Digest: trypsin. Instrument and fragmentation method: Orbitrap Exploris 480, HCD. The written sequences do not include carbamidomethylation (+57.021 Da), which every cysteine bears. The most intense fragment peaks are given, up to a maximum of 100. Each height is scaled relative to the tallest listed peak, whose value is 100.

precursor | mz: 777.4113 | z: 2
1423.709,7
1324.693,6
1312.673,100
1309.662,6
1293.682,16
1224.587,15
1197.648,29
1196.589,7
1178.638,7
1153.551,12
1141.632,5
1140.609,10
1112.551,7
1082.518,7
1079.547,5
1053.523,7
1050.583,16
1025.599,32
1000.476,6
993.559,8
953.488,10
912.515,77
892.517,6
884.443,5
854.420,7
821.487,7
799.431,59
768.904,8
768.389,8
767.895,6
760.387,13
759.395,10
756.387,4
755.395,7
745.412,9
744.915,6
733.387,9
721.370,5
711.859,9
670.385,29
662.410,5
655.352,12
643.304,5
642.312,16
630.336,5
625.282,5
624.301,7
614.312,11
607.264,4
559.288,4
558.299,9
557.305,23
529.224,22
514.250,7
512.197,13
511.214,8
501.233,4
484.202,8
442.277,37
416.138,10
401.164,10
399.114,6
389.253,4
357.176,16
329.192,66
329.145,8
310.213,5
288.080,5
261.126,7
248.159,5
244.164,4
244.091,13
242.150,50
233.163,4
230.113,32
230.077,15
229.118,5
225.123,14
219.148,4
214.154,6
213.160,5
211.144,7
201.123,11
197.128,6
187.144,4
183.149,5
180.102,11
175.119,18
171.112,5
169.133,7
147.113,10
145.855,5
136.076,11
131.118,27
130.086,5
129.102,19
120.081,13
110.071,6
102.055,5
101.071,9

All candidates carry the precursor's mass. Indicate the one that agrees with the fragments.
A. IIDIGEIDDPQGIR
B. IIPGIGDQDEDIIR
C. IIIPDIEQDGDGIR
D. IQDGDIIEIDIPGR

D
Matched b and y ion counts: 1 for A, 3 for B, 1 for C and 17 for D.

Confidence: almost certain, 99%
Fragment matches: {"175.12": "y1", "329.19": "y3", "442.28": "y4", "557.31": "y5", "670.39": "y6", "799.43": "y7", "912.52": "y8", "1025.60": "y9", "1197.65": "y11", "1312.67": "y12", "242.15": "b2", "357.18": "b3", "529.22": "b5", "642.31": "b6", "755.40": "b7", "884.44": "b8", "1112.55": "b10", "1423.71": "y13-NH3", "711.86": "y13-H2O++", "225.12": "b2-NH3", "511.21": "b5-H2O", "512.20": "b5-NH3", "624.30": "b6-H2O", "625.28": "b6-NH3", "214.15": "a2", "501.23": "a5", "614.31": "a6", "768.90": "p-NH3++", "183.15": "int(IP-CO)", "201.12": "int(DI-CO)", "211.14": "int(IP)", "229.12": "int(DI)", "244.09": "int(QD)", "288.08": "int(DGD)", "401.16": "int(DGDI)", "416.14": "int(QDGD)", "101.07": "imm(Q)", "102.06": "imm(E)"}